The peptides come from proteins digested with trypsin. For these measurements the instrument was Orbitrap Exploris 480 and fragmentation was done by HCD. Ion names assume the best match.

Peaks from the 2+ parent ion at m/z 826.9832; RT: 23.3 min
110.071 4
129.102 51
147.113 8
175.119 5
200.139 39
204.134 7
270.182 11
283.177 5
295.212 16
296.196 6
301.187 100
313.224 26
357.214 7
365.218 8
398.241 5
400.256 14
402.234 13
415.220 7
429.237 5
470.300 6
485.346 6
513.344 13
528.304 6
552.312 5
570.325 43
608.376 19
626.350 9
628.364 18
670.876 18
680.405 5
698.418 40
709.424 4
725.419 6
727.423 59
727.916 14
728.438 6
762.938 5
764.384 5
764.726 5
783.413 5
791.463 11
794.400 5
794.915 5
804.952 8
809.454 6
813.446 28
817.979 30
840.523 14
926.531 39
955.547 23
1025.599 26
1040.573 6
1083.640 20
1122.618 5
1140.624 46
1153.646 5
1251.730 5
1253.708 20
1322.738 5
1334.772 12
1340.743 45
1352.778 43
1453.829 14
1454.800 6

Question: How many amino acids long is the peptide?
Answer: The peptide is 16 residues long.

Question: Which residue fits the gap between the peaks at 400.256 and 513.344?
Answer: It works out to 113.088, which fits leucine or isoleucine (L/I) (residue mass 113.084).

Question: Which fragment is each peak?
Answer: [(147.113, "y1"), (204.134, "y2"), (301.187, "y3"), (402.234, "y4"), (570.325, "y6"), (698.418, "y7"), (813.446, "y8"), (926.531, "y9"), (1025.599, "y10"), (1140.624, "y11"), (1253.708, "y12"), (1340.743, "y13"), (670.876, "y13(2+)"), (1453.829, "y14"), (791.463, "y15(2+)"), (200.139, "b2"), (313.224, "b3"), (400.256, "b4"), (513.344, "b5"), (628.364, "b6"), (840.523, "b8"), (955.547, "b9"), (1083.640, "b10"), (1251.730, "b12"), (1352.778, "b13"), (725.419, "b14(2+)"), (129.102, "y1-H2O"), (283.177, "y3-H2O"), (552.312, "y6-H2O"), (680.405, "y7-H2O"), (1122.618, "y11-H2O"), (1322.738, "y13-H2O"), (295.212, "b3-H2O"), (296.196, "b3-NH3"), (709.424, "b7-H2O"), (1334.772, "b13-H2O"), (485.346, "a5"), (817.979, "precursor-H2O(2+)"), (357.214, "int LDK"), (398.241, "int KPAT"), (415.220, "int SLDV"), (429.237, "int ISLD")]

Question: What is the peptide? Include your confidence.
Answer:
* AKISLDVLDKPATPGK, 0.99

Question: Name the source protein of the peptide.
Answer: Formate--tetrahydrofolate ligase (fhs, B2UN63), residues 45 to 60.